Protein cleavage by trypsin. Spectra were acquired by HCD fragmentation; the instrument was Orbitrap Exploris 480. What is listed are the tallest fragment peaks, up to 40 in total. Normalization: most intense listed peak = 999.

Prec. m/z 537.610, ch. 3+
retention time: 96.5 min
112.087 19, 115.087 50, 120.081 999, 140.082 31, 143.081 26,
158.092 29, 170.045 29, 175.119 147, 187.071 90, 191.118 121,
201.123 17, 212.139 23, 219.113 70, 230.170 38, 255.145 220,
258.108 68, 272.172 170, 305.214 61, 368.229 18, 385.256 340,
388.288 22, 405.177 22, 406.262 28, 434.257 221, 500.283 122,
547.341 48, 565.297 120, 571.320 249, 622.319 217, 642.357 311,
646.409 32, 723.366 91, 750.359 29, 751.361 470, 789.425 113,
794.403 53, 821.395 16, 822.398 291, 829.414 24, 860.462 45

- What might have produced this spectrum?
  [TMTpro]-EMGEAFAADIPR, very high, 99%

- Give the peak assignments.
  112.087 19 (imm R-NH3), 115.087 50 (int(AA-CO)), 120.081 999 (imm F), 140.082 31 (none), 143.081 26 (int(AA)),
158.092 29 (y1-NH3+), 170.045 29 (none), 175.119 147 (y1+), 187.071 90 (int(GE)), 191.118 121 (int(AF-CO)),
201.123 17 (none), 212.139 23 (none), 219.113 70 (int(AF)), 230.170 38 (none), 255.145 220 (y2-NH3+),
258.108 68 (int(GEA)), 272.172 170 (y2+), 305.214 61 (intact tag), 368.229 18 (y3-NH3+), 385.256 340 (y3+),
388.288 22 (none), 405.177 22 (int(GEAF)), 406.262 28 (a1+), 434.257 221 (b1+), 500.283 122 (y4+),
547.341 48 (none), 565.297 120 (b2+), 571.320 249 (y5+), 622.319 217 (b3+), 642.357 311 (y6+),
646.409 32 (none), 723.366 91 (a4+), 750.359 29 (none), 751.361 470 (b4+), 789.425 113 (y7+),
794.403 53 (a5+), 821.395 16 (none), 822.398 291 (b5+), 829.414 24 (none), 860.462 45 (y8+)